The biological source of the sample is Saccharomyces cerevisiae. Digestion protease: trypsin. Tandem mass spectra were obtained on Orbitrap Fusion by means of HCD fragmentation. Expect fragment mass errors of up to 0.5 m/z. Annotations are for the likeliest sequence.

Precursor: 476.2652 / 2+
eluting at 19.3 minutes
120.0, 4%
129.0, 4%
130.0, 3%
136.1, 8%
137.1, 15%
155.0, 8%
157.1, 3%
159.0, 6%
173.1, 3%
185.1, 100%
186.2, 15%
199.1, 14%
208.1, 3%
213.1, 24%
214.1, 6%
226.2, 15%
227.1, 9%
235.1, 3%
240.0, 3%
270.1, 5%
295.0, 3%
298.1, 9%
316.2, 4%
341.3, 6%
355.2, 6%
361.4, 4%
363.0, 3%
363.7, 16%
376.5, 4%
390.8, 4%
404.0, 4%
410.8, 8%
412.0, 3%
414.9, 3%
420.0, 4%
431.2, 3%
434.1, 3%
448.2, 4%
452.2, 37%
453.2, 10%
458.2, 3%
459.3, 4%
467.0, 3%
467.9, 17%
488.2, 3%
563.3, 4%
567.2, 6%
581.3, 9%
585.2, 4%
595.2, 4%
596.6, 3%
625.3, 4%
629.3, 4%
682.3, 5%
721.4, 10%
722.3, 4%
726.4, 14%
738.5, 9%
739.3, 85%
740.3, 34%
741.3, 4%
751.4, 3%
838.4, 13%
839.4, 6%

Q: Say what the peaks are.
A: 155.0 -> y1; 226.2 -> y2; 355.2 -> y3; 452.2 -> y4; 581.3 -> y5; 682.3 -> y6; 739.3 -> y7; 838.4 -> y8; 213.1 -> b2; 270.1 -> b3; 726.4 -> b7; 137.1 -> y1-H2O; 208.1 -> y2-H2O; 434.1 -> y4-H2O; 563.3 -> y5-H2O; 721.4 -> y7-H2O; 185.1 -> a2; 453.2 -> y4 iso1; 740.3 -> y7 iso1; 839.4 -> y8 iso1

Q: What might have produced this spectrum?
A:
  LVGTEPEAK[Label:13C(6)15N(2)], 0.99

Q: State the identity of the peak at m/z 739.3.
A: For m/z 739.3, the assignment is y7: the last 7 residues (GTEPEAK), charge 1+.

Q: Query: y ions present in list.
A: y1, y2, y3, y4, y5, y6, y7 and y8.

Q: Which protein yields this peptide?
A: C-1-tetrahydrofolate synthase, cytoplasmic (ADE3, P07245), residues 663 to 671.